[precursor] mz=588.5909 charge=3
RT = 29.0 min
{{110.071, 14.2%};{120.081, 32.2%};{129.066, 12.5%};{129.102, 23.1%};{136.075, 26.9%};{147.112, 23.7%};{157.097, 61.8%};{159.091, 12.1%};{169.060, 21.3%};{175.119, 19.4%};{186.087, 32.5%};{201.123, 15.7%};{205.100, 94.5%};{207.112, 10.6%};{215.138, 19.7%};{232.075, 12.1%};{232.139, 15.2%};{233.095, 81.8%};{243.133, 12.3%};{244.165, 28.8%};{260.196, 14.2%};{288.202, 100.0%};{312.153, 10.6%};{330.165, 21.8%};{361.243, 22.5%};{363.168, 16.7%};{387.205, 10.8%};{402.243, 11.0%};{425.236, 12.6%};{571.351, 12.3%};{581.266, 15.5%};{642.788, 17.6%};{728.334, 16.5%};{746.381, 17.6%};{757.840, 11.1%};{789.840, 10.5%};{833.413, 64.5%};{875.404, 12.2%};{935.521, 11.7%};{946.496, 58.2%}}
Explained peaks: 175.119 is y1; 232.139 is y2; 581.266 is y5; 728.334 is y6; 875.404 is y7; 642.788 is y11++; 789.840 is y13++; 186.087 is b2; 757.840 is y13-CH4SO++; 169.060 is b2-NH3; 110.071 is immonium H; 120.081 is immonium F; 136.075 is immonium Y
Top candidate: GQFM(+15.99)GQSHFFGYEGR
Assignment confidence: very strong, 99%
Monoisotopic mass: 1762.7522 Da
Error: -0.7 ppm
Matched intensity: 24%
Backbone bonds with an ion: 7 of 14
Observed mass: 1762.751 Da

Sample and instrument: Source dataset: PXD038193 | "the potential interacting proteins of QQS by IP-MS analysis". The analysed material came from Arabidopsis thaliana. The proteins had been digested by trypsin. Spectra from LTQ, fragmentation method HCD.